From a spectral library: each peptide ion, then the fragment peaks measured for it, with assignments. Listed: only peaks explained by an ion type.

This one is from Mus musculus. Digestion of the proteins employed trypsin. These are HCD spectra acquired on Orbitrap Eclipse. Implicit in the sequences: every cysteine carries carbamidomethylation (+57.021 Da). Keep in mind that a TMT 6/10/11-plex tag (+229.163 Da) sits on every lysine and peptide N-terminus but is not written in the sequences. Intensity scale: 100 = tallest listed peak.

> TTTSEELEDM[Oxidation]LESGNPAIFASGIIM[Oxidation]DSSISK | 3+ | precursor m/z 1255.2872
120.081; 12 immonium F | 230.170; 100 intact tag | 258.145; 5 internal SGI | 282.181; 8 internal PAI | 331.218; 13 b1 |
358.161; 6 internal LED | 376.154; 6 internal DM[Oxidation]L | 376.275; 31 y1 | 432.266; 6 b2 | 463.307; 38 y2 |
533.313; 10 b3 | 576.390; 9 y3 | 620.345; 11 b4 | 663.423; 9 y4 | 721.393; 6 a5 |
749.387; 27 b5 | 750.455; 22 y5 | 850.435; 10 a6 | 865.479; 9 y6 | 878.429; 64 b6 |
948.519; 14 y7-CH4SO | 963.517; 5 a7 | 991.513; 22 b7 | 1061.602; 14 y8-CH4SO | 1120.556; 19 b8 |
1231.705; 5 y10-CH4SO | 1235.582; 28 b9 | 1318.616; 7 b10-CH4SO | 1318.739; 5 y11-CH4SO | 1382.617; 8 b10
How sure: confident, 99%

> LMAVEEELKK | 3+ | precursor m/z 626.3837
230.170; 100 intact tag | 315.259; 14 a1 | 343.254; 21 b1 | 376.275; 38 y1 | 423.812; 5 y3^2 |
474.294; 11 b2 | 488.332; 4 y4^2 | 545.331; 14 b3 | 552.854; 3 y5^2 | 644.398; 5 b4 |
767.947; 5 y9^2 | 768.449; 8 y9^2+i | 773.441; 5 b5 | 902.484; 4 b6 | 1031.525; 6 b7
How sure: fairly confident, 95%

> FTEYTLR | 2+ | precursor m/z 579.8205
112.087; 5 immonium R-NH3 | 120.081; 24 immonium F | 136.076; 28 immonium Y | 158.092; 15 y1-NH3 | 175.119; 59 y1 |
230.170; 100 intact tag | 271.176; 11 y2-NH3 | 288.203; 8 y2 | 349.244; 8 a1 | 377.239; 13 b1 |
389.251; 5 y3 | 394.161; 5 internal TEY | 478.286; 12 b2 | 552.314; 17 y4 | 607.329; 46 b3 |
742.397; 10 a4 | 770.392; 29 b4 | 782.403; 12 y6 | 843.443; 6 a5 | 853.428; 10 b5-H2O |
871.439; 18 b5
How sure: confident, 99%

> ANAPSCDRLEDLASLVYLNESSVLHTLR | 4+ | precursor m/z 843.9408
110.071; 46 immonium H | 136.076; 91 immonium Y | 158.092; 9 y1-NH3 | 175.119; 29 y1 | 228.134; 16 internal LN |
230.170; 82 intact tag | 239.114; 11 internal HT | 244.092; 12 internal NE | 251.150; 10 internal LH | 301.207; 14 b1 |
389.250; 15 y3 | 415.250; 22 b2 | 486.288; 23 b3 | 509.283; 12 y4-NH3 | 526.309; 24 y4 |
639.393; 16 y5 | 729.846; 73 b11^2 | 730.347; 77 b11^2+i | 738.464; 14 y6 | 786.388; 36 b12^2 |
821.906; 27 b13^2 | 822.409; 39 b13^2+i | 825.494; 26 y7 | 856.417; 54 b14-H2O^2 | 856.918; 77 b14-H2O^2+i |
865.423; 69 b14^2 | 865.924; 100 b14^2+i | 912.526; 45 y8 | 912.960; 18 b15-H2O^2 | 913.461; 25 b15-H2O^2+i |
921.965; 38 b15^2 | 922.466; 78 b15^2+i | 971.497; 34 b16^2 | 972.000; 55 b16^2+i | 1041.568; 23 y9 |
1138.589; 9 y10-NH3 | 1155.611; 55 y10 | 1268.696; 22 y11 | 1431.762; 13 y12 | 1432.763; 19 y12+i
How sure: confident, 99%

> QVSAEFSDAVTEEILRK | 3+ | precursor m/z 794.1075
120.081; 19 immonium F | 230.170; 100 intact tag | 330.234; 7 a1 | 358.229; 19 b1 | 376.275; 60 y1 |
444.298; 6 y5^2 | 457.297; 9 b2 | 544.328; 7 b3 | 615.366; 6 b4 | 644.395; 7 y9^2 |
744.408; 20 b5 | 962.505; 10 y15^2 | 1012.041; 6 y16^2 | 1093.534; 8 b8
How sure: confident, 99%